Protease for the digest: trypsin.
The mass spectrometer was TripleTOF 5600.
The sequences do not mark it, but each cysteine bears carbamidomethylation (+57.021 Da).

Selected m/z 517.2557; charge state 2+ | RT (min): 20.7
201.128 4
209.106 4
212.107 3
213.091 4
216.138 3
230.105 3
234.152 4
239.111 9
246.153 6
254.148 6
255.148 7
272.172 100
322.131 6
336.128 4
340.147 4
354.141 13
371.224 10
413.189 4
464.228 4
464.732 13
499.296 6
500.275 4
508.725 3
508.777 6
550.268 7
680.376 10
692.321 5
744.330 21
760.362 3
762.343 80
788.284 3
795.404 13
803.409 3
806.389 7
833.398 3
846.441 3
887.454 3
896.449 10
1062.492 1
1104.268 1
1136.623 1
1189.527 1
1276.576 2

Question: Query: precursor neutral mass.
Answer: Multiplying (m/z − 1.00728) by 2 gives a neutral mass of 1032.497 Da.

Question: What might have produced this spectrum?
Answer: HTDPVPDPR
Est. probability: 0.99

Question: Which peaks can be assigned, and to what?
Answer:
- 272.172: y2
- 762.343: b7
- 744.330: b7-18
- 354.141: b3
- 795.404: y7
- 680.376: y6
- 896.449: y8
- 239.111: b2
- 255.148: y2-17
- 550.268: b5
- 336.128: b3-18

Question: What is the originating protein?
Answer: Calcium-transporting ATPase (GSONMT00078699001, A0A060VVJ7), residues 249 to 257 (other genes whose proteins hold it: 57).

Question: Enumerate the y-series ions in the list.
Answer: y2, y6, y7 and y8.

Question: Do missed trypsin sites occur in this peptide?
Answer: No missed cleavages.

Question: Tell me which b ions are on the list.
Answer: b2, b3, b5 and b7.